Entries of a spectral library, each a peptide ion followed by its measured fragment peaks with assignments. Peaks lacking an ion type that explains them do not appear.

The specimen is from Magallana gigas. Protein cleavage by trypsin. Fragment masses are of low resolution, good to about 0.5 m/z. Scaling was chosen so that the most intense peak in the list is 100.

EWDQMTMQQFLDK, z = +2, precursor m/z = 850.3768
1010.4; 100 "y8" / 778.4; 69 "y6" / 909.4; 64 "y7" / 1141.5; 52 "y9" / 650.3; 40 "y5" /
522.4; 40 "y4" / 773.3; 39 "b6-H2O" / 672.3; 36 "b5-H2O" / 1011.5; 32 "y8 isotope" / 541.2; 27 "b4-H2O" /
1307.5; 24 "b10-H2O" / 1384.7; 22 "y11"
Estimated confidence: 99%